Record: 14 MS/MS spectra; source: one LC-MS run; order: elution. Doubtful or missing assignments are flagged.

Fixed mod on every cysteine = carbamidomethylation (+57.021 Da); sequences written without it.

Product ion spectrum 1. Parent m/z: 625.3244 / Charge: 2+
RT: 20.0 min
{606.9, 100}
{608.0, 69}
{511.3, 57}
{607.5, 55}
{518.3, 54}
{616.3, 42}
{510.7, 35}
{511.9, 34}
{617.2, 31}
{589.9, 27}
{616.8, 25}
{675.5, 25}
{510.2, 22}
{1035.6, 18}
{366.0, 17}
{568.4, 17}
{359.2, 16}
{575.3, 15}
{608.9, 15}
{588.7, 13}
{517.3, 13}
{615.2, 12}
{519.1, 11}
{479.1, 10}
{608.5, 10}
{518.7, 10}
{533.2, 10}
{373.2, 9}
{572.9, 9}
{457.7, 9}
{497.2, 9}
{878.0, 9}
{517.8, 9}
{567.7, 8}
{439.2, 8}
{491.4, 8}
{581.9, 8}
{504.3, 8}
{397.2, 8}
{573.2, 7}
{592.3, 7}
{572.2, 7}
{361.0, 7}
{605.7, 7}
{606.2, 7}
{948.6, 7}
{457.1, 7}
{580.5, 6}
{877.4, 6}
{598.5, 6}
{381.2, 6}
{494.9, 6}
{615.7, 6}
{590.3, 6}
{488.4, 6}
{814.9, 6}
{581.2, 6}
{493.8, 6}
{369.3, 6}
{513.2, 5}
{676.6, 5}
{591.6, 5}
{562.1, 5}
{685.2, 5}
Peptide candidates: {"TISASN[+0.9840]STKPSR": "95%"}
What each peak is: 518.3 -> y10^2 | 616.3 -> prec-H2O^2 | 675.5 -> y6 | 1035.6 -> y10 | 359.2 -> y3 | 575.3 -> b6 | 373.2 -> b4 | 439.2 -> y8^2 | 948.6 -> y9 | 877.4 -> y8 | 676.6 -> y6+i

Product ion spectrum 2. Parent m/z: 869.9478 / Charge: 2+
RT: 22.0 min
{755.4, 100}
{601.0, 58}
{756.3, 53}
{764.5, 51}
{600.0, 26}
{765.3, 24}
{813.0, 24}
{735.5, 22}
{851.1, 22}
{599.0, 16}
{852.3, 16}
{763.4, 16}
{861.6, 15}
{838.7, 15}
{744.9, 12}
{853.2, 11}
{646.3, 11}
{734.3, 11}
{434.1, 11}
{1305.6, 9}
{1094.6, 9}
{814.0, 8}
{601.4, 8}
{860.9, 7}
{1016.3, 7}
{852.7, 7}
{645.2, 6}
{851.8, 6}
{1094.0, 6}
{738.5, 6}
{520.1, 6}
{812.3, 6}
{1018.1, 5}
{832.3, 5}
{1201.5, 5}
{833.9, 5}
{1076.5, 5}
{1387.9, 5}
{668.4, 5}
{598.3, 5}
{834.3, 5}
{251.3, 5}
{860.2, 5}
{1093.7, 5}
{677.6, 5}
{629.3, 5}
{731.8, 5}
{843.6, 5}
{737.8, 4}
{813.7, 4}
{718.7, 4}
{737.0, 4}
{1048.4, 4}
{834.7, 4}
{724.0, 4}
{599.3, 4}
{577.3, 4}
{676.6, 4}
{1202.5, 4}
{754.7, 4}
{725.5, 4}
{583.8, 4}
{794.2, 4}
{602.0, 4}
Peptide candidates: {"IHTSVNANQKPN[+0.9840]GTTR": "80%", "IHTSVNAN[+0.9840]QKPNGTTR": "5%", "something else": "15%"}
Same sequence; the site is what is uncertain.
What each peak is, assuming the first: 601.0 -> y11^2 | 744.9 -> y14^2 | 646.3 -> y6 | 434.1 -> y4 | 1305.6 -> b12 | 860.9 -> prec-H2O^2 | 520.1 -> b5-H2O | 1201.5 -> y11 | 1076.5 -> b10-NH3 | 251.3 -> b2 | 1093.7 -> b10 | 629.3 -> y6-NH3 | 1202.5 -> y11+i

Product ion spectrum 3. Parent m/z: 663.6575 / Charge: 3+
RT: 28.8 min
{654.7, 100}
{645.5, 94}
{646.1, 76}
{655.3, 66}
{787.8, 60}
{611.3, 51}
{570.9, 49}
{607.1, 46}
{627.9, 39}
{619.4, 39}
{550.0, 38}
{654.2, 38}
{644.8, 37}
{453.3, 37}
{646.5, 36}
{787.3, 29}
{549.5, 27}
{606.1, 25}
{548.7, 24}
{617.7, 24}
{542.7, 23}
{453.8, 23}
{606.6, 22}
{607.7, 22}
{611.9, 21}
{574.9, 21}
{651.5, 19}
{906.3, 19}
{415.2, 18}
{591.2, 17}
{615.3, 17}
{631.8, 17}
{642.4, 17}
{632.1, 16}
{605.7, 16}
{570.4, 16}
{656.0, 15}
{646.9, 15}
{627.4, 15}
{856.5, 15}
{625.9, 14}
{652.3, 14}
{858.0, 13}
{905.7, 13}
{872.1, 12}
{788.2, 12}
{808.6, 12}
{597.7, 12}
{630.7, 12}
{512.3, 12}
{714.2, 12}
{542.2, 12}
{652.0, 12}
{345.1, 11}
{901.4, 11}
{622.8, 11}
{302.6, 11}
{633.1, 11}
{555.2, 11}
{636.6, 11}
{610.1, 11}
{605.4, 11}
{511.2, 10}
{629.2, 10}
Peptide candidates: {"NYHPDVNKDPGAEEKFK with an M+1 precursor": "98%"}
What each peak is: 654.7 -> b12^2 | 787.8 -> y14^2 | 619.4 -> b11^2 | 453.3 -> y8^2 | 574.9 -> y10^2 | 415.2 -> b3 | 631.8 -> y11^2 | 808.6 -> y7 | 512.3 -> b4 | 542.2 -> b9^2

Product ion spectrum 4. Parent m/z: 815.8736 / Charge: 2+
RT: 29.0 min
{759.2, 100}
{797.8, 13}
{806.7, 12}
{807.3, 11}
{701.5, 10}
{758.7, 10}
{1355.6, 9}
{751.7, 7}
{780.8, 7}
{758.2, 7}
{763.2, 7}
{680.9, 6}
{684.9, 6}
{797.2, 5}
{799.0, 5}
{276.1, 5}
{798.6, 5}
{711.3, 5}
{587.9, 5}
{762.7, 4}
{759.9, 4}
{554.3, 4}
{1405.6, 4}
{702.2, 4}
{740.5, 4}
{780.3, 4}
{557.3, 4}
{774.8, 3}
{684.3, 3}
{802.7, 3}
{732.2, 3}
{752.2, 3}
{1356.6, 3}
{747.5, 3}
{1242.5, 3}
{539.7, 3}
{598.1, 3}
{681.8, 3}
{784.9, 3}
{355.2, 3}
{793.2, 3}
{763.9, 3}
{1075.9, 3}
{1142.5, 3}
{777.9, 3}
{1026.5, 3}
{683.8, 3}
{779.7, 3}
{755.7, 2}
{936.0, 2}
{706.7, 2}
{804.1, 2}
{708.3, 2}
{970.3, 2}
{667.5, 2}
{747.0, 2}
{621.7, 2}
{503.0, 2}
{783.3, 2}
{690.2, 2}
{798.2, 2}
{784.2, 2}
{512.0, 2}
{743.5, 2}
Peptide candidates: {"KPYTN[+0.9840]GSNVDYDTR": "40%", "something else": "60%"}
What each peak is: 806.7 -> prec-H2O^2 | 1355.6 -> b12 | 276.1 -> y2 | 554.3 -> y4 | 1405.6 -> y12 | 1356.6 -> b12+i | 1242.5 -> y11 | 1026.5 -> y9

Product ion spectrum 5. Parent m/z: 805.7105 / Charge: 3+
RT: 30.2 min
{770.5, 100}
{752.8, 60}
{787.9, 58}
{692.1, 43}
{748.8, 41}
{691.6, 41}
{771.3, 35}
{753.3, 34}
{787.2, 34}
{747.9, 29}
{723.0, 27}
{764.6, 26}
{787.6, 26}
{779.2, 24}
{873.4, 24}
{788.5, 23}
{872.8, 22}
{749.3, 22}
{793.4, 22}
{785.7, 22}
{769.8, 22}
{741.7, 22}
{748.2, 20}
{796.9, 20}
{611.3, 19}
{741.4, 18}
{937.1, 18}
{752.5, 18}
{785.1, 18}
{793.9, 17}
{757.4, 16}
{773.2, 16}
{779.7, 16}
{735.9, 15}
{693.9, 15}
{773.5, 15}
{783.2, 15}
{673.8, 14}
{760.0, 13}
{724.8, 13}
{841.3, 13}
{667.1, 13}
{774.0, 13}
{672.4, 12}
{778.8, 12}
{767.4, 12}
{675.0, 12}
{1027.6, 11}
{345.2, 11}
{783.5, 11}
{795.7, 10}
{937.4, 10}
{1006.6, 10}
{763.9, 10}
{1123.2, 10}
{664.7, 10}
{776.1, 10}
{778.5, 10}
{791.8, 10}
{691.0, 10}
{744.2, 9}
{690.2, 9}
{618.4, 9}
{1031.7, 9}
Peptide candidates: {"GLEELKANDSTGDKDDDEHVAR with an M+1 precursor": "50%", "something else": "50%"}
What each peak is: 748.8 -> y20^3 | 787.2 -> b15^2 | 723.0 -> y13^2 | 872.8 -> y16^2 | 611.3 -> y5 | 741.4 -> b7 | 937.1 -> y17^2 | 841.3 -> y7 | 345.2 -> y3

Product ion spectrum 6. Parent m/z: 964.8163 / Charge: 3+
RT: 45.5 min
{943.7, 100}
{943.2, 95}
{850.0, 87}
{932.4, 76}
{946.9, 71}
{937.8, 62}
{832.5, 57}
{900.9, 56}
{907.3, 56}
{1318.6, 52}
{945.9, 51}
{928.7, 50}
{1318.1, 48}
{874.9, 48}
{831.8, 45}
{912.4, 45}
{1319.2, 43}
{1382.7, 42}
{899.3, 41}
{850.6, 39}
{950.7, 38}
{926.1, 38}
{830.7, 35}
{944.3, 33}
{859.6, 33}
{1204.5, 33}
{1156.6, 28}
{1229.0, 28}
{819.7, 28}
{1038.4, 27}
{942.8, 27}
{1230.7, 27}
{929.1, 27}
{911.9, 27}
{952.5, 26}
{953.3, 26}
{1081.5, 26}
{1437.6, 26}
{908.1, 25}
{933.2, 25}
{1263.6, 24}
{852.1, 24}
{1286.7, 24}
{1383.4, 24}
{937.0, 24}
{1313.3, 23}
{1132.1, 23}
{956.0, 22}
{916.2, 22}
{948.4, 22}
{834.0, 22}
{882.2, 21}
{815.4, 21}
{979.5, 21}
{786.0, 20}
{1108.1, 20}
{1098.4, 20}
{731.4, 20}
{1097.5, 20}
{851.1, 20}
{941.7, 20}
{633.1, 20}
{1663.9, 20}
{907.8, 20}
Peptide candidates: {"KQDITITGASTLPKDEVDTM[+15.9949]VQEAER with an M+1 precursor": "40%", "KQ[+0.9840]DITITGASTLPKDEVDTM[+15.9949]VQEAER": "5%", "something else": "55%"}
What each peak is, assuming the first: 850.0 -> b16^2 | 1318.6 -> y24^2 | 928.7 -> b9 | 831.8 -> y14^2 | 899.3 -> b17^2 | 1204.5 -> y22^2 | 1437.6 -> y12 | 979.5 -> y8 | 731.4 -> y6 | 1097.5 -> y20^2

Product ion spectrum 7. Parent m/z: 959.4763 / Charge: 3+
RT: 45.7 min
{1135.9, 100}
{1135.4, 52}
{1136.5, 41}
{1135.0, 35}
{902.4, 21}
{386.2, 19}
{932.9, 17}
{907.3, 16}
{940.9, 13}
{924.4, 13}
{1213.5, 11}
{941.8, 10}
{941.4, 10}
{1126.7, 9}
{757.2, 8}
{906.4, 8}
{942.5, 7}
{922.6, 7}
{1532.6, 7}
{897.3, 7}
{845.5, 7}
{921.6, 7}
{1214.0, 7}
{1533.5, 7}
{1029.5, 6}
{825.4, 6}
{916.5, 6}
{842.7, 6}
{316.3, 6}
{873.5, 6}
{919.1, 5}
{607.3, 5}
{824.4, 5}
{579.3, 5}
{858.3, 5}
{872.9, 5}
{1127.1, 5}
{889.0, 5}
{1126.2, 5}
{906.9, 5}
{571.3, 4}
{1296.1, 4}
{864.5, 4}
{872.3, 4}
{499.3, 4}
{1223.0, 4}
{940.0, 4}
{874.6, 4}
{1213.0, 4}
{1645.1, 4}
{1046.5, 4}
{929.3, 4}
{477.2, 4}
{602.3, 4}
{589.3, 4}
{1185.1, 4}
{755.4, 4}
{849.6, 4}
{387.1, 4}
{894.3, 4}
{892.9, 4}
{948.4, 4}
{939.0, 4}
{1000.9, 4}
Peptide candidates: {"LSSYGVPNGPSAPVDYSPYDHRQLQK with an M+1 precursor": "85%", "something else": "15%"}
What each peak is: 1135.4 -> y20^2 | 907.3 -> y7-NH3 | 924.4 -> y7 | 1213.5 -> y22^2 | 906.4 -> y7-H2O | 1029.5 -> y18^2 | 873.5 -> y14^2 | 607.3 -> b6 | 858.3 -> b9-NH3 | 499.3 -> y4-NH3 | 589.3 -> b6-H2O

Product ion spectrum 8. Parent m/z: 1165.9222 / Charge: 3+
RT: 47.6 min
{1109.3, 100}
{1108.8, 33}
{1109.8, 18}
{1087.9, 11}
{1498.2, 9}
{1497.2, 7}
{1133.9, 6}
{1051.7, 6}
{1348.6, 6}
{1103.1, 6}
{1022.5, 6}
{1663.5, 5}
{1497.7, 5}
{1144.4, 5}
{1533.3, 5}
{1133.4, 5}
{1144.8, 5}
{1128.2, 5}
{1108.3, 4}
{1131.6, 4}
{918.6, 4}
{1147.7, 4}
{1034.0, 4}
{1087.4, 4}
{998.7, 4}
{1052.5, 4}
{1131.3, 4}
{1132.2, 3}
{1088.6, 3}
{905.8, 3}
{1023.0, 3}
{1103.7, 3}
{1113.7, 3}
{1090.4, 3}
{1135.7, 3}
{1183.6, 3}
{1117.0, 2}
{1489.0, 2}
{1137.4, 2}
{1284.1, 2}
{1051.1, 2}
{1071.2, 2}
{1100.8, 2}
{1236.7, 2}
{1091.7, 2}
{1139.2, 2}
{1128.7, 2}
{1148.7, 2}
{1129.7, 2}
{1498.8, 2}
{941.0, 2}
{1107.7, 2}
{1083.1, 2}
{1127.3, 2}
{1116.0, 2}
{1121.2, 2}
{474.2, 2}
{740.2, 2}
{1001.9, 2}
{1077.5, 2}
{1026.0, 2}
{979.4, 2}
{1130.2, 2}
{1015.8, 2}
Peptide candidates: {"AVPYAPTVEADTGTGTQPAGKLESISAM[+15.9949]PAYKEK with an M+1 precursor": "60%", "something else": "40%"}
What each peak is: 1109.3 -> y32^3 | 1497.2 -> y29^2 | 1348.6 -> y26^2 | 1128.2 -> b23^2 | 918.6 -> y17^2 | 1284.1 -> y25^2

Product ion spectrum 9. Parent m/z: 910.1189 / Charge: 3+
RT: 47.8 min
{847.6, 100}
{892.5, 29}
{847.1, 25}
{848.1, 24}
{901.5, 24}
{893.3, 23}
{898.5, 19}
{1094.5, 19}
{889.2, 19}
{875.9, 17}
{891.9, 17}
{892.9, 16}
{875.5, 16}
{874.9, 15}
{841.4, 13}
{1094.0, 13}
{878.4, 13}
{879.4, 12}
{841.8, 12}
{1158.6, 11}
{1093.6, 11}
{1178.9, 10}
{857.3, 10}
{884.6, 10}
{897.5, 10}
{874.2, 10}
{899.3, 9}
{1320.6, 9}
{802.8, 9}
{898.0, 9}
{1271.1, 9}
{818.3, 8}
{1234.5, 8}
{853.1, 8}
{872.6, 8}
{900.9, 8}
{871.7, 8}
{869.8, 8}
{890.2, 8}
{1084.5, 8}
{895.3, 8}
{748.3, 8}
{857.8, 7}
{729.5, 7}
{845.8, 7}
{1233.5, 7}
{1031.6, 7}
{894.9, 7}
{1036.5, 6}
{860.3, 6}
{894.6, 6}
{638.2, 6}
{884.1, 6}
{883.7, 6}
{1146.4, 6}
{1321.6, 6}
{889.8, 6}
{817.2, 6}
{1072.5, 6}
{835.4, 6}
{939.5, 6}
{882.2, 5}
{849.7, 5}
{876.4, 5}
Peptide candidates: {"TSPQKNALVAIFHSSDDSNENVTPR with an M+1 precursor": "90%"}
What each peak is: 847.6 -> y23^3 | 898.5 -> y8-H2O | 1094.0 -> y20^2 | 897.5 -> b17-H2O^2 | 899.3 -> y8-H2O+i | 1320.6 -> y12 | 802.8 -> y14^2 | 1233.5 -> y11 | 1031.6 -> y9 | 894.9 -> y16^2 | 1036.5 -> y19^2 | 638.2 -> b6-H2O | 1146.4 -> y10 | 1321.6 -> y12+i | 939.5 -> b9

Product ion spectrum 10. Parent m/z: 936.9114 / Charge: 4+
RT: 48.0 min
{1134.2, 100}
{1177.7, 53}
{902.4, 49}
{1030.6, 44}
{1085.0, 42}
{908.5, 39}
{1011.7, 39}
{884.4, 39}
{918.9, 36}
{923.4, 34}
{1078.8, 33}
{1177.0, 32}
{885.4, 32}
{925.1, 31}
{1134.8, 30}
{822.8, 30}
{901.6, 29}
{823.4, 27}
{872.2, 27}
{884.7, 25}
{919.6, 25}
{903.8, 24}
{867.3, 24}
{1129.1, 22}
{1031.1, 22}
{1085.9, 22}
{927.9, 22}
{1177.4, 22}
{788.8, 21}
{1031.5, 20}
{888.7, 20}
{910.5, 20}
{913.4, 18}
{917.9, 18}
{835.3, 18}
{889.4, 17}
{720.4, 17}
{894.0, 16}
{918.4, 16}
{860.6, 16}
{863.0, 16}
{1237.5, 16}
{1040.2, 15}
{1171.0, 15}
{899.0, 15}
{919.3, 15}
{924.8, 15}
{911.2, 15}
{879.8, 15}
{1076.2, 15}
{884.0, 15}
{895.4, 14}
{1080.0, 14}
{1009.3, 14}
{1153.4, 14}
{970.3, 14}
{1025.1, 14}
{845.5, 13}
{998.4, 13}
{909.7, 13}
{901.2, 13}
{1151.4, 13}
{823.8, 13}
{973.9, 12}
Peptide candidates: {"NTEFYGDEHLGSTTNGNMVHTPATGNYDDSLETR with an M+1 precursor": "80%", "something else": "20%"}
What each peak is: 1134.2 -> y31^3 | 1030.6 -> y29^3 or y19-H2O^2 | 1085.0 -> y30^3 | 884.4 -> y25^3 | 1177.0 -> y32^3 | 919.6 -> b17^2 | 835.3 -> y7 | 720.4 -> y6 | 1237.5 -> b23^2 | 1153.4 -> b21^2 | 998.4 -> y8

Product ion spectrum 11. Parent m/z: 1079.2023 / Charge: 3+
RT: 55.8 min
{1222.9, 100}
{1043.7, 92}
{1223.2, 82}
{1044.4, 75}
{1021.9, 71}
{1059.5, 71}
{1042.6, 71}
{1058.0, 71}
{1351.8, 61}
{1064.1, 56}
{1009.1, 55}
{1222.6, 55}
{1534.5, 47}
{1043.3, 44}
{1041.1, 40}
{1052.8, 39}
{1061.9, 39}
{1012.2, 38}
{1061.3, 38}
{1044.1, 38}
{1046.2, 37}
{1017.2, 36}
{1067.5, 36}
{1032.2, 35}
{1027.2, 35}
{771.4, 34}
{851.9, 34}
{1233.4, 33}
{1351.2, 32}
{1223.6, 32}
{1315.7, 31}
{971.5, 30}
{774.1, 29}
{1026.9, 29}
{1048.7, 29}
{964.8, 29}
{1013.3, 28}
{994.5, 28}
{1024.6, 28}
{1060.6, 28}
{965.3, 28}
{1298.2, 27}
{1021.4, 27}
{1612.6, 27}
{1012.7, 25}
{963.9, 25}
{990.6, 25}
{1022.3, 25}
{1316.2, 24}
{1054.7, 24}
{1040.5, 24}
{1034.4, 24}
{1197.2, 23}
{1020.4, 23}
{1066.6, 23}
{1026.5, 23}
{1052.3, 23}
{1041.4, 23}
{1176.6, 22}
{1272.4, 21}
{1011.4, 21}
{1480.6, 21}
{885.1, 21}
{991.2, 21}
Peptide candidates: {"AM[+15.9949]ESVASVPSADLTEKGSDLTSLSAPAISNGGR with an M+1 precursor": "70%", "something else": "30%"}
What each peak is: 1222.9 -> y25^2 | 1042.6 -> y11 | 771.4 -> y8 | 1351.2 -> y28^2 | 1315.7 -> y27^2 | 1024.6 -> y11-H2O | 1197.2 -> b24^2 | 1272.4 -> y26^2 or b26-H2O^2

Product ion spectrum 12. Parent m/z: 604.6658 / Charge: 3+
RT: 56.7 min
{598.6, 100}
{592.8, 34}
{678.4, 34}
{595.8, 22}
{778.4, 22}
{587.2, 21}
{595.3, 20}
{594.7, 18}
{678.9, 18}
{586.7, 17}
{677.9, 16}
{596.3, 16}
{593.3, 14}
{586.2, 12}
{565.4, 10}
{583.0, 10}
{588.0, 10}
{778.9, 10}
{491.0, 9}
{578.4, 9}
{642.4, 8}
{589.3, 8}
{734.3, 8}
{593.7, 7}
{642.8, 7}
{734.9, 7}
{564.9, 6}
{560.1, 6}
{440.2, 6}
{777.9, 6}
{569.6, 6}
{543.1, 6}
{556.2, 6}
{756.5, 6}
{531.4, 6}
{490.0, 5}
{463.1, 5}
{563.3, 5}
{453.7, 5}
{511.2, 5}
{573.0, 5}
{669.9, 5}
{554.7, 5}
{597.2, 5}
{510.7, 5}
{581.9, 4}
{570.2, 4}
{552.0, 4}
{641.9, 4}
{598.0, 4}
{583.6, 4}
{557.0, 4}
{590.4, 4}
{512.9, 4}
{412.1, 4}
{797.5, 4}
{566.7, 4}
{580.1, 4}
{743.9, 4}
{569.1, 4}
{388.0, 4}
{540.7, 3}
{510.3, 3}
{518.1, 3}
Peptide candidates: {"QQSLASLLTLCSAYKK with an M+1 precursor": "90%"}
What each peak is: 598.6 -> prec-H2O^3 | 778.4 -> y14^2 | 677.9 -> y12^2 | 642.4 -> y11^2

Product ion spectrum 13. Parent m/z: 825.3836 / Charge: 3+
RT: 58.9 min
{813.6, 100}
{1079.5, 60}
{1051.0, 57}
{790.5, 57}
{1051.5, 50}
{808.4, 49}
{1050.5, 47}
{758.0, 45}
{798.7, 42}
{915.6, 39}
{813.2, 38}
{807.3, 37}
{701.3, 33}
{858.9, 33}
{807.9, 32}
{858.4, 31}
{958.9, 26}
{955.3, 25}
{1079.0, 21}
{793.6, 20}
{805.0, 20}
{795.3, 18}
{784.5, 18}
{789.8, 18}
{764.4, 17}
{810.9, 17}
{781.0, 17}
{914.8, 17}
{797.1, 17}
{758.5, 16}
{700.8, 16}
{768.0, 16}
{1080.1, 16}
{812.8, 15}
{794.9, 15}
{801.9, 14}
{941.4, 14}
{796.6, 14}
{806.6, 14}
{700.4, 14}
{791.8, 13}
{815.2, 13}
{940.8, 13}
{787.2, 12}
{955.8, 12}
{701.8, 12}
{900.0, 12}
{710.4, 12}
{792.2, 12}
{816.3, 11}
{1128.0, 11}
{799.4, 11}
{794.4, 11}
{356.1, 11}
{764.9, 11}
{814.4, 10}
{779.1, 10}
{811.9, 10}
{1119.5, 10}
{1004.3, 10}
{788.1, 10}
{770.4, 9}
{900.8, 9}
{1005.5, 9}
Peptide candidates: {"DSNGPSSLTSGASDYPNPFEKFR with an M+1 precursor": "90%"}
What each peak is: 1051.0 -> y19^2 | 808.4 -> y14^2 | 758.0 -> y21^3 | 858.4 -> y15^2 | 958.9 -> y17^2 | 1079.0 -> y20^2 | 764.4 -> y13^2 | 758.5 -> b8 | 700.4 -> y11^2 | 356.1 -> b4-H2O

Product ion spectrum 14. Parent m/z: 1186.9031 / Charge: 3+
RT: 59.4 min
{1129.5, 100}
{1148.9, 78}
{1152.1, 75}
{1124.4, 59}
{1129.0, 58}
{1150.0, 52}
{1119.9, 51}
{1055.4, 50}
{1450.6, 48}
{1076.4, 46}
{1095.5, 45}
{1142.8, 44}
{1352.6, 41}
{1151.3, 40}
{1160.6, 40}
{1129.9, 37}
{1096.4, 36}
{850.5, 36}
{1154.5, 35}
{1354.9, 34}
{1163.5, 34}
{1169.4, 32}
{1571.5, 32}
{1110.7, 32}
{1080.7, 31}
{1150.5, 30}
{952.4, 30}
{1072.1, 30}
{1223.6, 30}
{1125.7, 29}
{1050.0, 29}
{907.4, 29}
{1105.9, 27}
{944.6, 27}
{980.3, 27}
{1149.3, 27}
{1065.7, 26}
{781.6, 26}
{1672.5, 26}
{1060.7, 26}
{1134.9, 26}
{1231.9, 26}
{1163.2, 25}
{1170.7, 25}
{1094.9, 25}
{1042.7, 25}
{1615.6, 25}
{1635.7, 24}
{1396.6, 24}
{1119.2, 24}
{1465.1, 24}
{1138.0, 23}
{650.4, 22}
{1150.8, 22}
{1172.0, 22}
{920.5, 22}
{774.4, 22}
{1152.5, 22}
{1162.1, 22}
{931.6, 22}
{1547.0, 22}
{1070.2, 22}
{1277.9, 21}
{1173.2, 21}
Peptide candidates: {"TSGGN[+0.9840]GGQSIAFSNKQDLADASVSAVTSGSIVDSSSR": "60%", "TSGGNGGQSIAFSNKQDLADASVSAVTSGSIVDSSSR with an M+1 precursor": "5%", "TSGGNGGQ[+0.9840]SIAFSNKQDLADASVSAVTSGSIVDSSSR": "5%", "something else": "30%"}
What each peak is, assuming the first: 1124.4 -> y35^3 | 1450.6 -> y29^2 | 1076.4 -> y22^2 | 1095.5 -> y11 | 1352.6 -> y14 | 1096.4 -> y11+i | 850.5 -> y8 | 1354.9 -> b29^2 | 1571.5 -> y32^2 | 1223.6 -> b26-H2O^2 | 907.4 -> y9 | 650.4 -> y6 | 931.6 -> b11

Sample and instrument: Source organism: Arabidopsis thaliana. Conditions of this sample: strain: Col-0; material: seedlings; time: 12 days growth; extract: Strep-Tactin affinity purification of TST-AGO1 complexes. The proteins underwent trypsin digestion. Fragment spectra were generated by CID and measured on Orbitrap Fusion. Expect fragment mass errors of up to 0.5 m/z.